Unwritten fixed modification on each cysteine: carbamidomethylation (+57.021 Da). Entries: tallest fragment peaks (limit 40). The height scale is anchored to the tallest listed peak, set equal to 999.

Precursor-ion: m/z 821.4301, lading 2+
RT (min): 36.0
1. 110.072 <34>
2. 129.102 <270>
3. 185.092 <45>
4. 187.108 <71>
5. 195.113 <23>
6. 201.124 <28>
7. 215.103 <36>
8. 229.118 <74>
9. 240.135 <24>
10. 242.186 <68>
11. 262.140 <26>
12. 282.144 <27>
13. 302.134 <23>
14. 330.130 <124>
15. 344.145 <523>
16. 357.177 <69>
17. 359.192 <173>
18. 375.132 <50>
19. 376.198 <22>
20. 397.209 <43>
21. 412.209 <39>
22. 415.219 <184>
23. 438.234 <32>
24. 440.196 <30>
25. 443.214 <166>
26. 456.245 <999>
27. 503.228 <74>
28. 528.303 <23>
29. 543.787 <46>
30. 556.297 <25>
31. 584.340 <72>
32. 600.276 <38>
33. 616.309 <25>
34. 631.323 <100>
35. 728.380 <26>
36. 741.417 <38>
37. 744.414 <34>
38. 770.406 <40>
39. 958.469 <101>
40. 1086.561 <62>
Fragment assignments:
  456.25 y5
  344.15 b3
  415.22 a4
  359.19 y4
  443.21 b4
  330.13 internal-DDV
  958.47 y10
  229.12 b2
  584.34 y6
  187.11 internal-DV-CO
  242.19 internal-LK
  1086.56 y11
  375.13 internal-GMGE
  543.79 y11++
  185.09 internal-PS
  770.41 y8
  741.42 b7
  215.10 internal-DV
  438.23 y5-H2O
  201.12 a2
  282.14 internal-PPS
  262.14 y3
  556.30 b5
  528.30 a5
  195.11 internal-PP
Proposed sequence: IDDVLKGMGEKPPSGV
ID confidence: 99%
Also possible: none in contention
Error: +0.8 ppm | Measured neutral mass: 1640.846 Da

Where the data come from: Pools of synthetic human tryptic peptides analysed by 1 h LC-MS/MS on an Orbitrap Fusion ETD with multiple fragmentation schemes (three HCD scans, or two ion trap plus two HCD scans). Sample details: run type: standard. Fragmentation was carried out by HCD. No biological sample was used; the peptides were synthesised.